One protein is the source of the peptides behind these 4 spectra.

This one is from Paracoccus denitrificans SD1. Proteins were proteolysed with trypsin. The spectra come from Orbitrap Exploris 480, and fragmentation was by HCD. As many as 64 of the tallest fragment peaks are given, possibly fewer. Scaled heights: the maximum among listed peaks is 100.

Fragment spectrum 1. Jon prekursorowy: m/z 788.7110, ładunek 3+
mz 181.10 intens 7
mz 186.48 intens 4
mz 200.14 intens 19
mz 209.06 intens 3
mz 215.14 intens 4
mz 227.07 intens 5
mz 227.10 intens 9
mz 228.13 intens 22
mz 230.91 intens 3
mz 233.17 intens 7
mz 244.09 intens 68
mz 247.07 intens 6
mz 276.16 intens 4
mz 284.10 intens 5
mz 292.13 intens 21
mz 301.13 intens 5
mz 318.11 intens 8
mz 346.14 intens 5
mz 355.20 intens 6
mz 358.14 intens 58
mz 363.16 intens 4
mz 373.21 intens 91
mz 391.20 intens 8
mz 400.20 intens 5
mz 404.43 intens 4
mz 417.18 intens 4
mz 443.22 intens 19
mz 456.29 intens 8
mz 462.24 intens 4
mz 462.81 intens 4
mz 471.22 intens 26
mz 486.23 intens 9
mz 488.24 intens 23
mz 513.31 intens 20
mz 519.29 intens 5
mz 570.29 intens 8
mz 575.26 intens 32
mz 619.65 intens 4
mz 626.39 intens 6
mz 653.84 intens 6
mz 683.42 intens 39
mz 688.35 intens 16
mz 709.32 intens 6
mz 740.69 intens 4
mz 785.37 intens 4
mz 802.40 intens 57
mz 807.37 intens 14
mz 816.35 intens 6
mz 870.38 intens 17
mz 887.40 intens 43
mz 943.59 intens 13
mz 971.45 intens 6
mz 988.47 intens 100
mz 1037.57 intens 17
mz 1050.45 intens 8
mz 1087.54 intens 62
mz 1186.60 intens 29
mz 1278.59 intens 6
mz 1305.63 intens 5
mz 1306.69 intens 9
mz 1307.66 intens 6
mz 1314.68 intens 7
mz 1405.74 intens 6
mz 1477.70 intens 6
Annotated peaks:
- 988.47: y8
- 373.21: y3
- 244.09: b2
- 1087.54: y9
- 358.14: b3
- 802.40: y7
- 887.40: b8
- 575.26: y5
- 1186.60: y10
- 471.22: b4
- 488.24: y4
- 228.13: internal NI
- 292.13: internal YQ
- 443.22: a4
- 200.14: internal NI-CO
- 870.38: b8-NH3
- 688.35: y6
- 227.10: internal PE
- 486.23: y8-NH3^2+
- 318.11: internal DMA
- 1050.45: b9
- 391.20: internal YQV
- 570.29: b5
- 1314.68: y11
- 247.07: internal DM
- 355.20: y3-H2O
- 971.45: y8-NH3
- 816.35: b7
- 400.20: internal VWN
- 346.14: internal VDM
- 301.13: internal WN
- 227.07: b2-NH3
- 785.37: y7-NH3
- 417.18: internal VDMA
- 276.16: y2
- 363.16: internal AYQ
Sequence: DQNIVDMAYQVVWNISDPEK [very strong, 99%]

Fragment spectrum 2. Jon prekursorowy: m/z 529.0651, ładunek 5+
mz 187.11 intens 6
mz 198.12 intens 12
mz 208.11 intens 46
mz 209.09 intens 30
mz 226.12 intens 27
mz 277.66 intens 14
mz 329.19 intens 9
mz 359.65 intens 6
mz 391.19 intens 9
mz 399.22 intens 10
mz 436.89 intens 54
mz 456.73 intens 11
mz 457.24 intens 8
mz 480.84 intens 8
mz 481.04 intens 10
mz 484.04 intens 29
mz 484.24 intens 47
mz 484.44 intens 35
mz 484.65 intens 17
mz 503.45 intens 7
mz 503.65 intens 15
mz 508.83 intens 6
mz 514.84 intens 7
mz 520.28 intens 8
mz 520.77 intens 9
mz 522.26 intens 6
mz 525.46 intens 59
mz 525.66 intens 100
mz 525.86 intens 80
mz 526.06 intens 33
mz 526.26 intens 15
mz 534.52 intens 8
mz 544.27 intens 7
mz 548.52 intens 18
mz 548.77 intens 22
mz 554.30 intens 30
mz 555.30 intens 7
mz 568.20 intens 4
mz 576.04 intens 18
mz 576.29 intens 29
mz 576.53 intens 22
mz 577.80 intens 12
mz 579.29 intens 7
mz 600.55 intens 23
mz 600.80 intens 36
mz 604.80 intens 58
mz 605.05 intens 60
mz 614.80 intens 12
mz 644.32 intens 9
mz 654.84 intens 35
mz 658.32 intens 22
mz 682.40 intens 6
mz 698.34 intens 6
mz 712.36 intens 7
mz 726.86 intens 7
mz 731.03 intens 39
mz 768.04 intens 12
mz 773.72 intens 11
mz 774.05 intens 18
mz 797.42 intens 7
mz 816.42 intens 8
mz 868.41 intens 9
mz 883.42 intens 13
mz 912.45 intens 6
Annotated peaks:
- 525.66: prec-NH3^5+
- 525.86: prec-NH3^5+ M+1
- 525.46: prec-H2O^5+
- 436.89: y13^3+
- 484.24: y24^5+ M+1
- 208.11: b2-H2O
- 731.03: y22^3+
- 484.44: y24^5+ M+2
- 654.84: y13^2+
- 526.06: prec-NH3^5+ M+2
- 554.30: y5
- 209.09: b2-NH3
- 484.04: y24^5+
- 226.12: b2
- 658.32: b13-H2O^2+
- 774.05: y23^3+ M+1
- 484.65: y24^5+ M+3
- 526.26: prec-NH3^5+ M+3
- 503.65: y25^5+ M+1
- 277.66: y5^2+
- 577.80: y11^2+
- 614.80: b12-H2O^2+
- 198.12: a2
- 773.72: y23^3+
- 456.73: y8^2+
- 399.22: y7^2+
- 329.19: y3
- 579.29: y17^3+
- 726.86: y15^2+
- 797.42: y7
- 503.45: y25^5+
- 682.40: y6
- 912.45: y8
Sequence: QPPQGGGQRPWGSPGGGKDDKPQGPR [very strong, 99%]

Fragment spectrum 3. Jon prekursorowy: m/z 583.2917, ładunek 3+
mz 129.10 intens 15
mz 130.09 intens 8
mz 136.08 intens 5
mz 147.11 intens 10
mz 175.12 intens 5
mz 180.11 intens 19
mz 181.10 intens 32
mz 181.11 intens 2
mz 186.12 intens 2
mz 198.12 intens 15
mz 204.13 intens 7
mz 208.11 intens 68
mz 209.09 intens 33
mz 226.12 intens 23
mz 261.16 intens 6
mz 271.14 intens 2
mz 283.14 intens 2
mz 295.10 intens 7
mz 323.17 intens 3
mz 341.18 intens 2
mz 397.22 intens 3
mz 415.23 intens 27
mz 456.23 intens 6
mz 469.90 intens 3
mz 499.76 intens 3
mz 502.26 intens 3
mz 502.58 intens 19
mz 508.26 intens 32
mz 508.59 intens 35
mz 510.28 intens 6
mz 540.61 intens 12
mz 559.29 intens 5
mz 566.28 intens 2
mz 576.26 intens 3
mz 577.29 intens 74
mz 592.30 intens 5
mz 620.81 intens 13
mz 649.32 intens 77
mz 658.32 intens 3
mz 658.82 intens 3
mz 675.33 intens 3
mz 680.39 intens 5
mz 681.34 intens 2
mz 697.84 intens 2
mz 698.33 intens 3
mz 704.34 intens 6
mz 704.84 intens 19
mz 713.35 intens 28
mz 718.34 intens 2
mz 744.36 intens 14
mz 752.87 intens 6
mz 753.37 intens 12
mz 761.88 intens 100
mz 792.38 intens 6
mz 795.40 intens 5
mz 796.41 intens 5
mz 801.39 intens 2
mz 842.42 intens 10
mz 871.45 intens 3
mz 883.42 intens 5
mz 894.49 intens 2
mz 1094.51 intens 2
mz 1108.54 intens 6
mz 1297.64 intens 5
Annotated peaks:
- 761.88: y16^2+
- 649.32: y14^2+
- 577.29: prec-H2O^3+
- 208.11: b2-H2O
- 209.09: b2-NH3
- 508.26: b5
- 713.35: y15^2+
- 415.23: y5
- 226.12: b2
- 704.84: y15-NH3^2+
- 198.12: a2
- 129.10: y1-H2O
- 744.36: b15^2+
- 620.81: y13^2+
- 540.61: y17^3+
- 753.37: y16-NH3^2+
- 842.42: y9
- 147.11: y1
- 130.09: y1-NH3
- 204.13: y2
- 261.16: y3
- 752.87: y16-H2O^2+
- 792.38: b17-H2O^2+
- 704.34: y15-H2O^2+
- 1297.64: y14
- 592.30: y12^2+
- 559.29: y7
- 658.82: b13-H2O^2+ M+1
- 502.26: y6
- 323.17: b3
- 658.32: b13-H2O^2+
- 499.76: y10^2+
- 801.39: b17^2+
- 283.14: internal PQG
- 186.12: y2-H2O
- 271.14: y7-H2O^2+
Sequence: QPPQGGGQRPWGSPGGGK [very strong, 99%]

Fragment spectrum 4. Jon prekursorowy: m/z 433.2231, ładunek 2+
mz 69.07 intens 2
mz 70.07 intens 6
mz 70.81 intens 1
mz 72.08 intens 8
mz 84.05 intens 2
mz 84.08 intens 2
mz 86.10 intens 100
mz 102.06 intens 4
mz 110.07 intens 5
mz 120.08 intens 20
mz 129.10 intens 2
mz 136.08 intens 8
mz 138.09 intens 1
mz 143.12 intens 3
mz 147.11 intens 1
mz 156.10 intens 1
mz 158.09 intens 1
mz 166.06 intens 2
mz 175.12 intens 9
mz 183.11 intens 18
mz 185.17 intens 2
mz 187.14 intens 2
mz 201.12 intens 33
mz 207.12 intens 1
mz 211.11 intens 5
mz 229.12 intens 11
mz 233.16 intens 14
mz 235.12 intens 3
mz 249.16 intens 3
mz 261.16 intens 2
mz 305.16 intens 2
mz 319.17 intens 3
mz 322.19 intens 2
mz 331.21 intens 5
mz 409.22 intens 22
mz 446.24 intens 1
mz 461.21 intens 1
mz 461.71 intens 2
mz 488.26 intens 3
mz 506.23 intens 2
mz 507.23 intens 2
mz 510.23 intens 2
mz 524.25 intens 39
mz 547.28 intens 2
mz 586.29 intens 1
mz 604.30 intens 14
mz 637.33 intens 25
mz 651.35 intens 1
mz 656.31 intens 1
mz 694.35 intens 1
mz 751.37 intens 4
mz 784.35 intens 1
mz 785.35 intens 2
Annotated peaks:
- 86.10: immonium L/I
- 524.25: y4
- 201.12: a2
- 637.33: y5
- 409.22: y3
- 120.08: immonium F
- 229.12: b2
- 175.12: y1
- 72.08: immonium V
- 211.11: b2-H2O
- 102.06: a1
- 319.17: y5^2+
- 322.19: y2
- 84.05: immonium E-H2O
- 506.23: y4-H2O
- 305.16: y2-NH3
- 158.09: y1-NH3
Sequence: EVIDSFR [very strong, 99%]

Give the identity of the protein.
Protein HflK (Pden_3670, A1B893).

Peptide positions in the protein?
QPPQGGGQRPWGSPGGGK (19-36), QPPQGGGQRPWGSPGGGKDDKPQGPR (19-44), DQNIVDMAYQVVWNISDPEK (177-196), EVIDSFR (270-276).

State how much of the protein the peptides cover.
Coverage 13% (53/399 residues).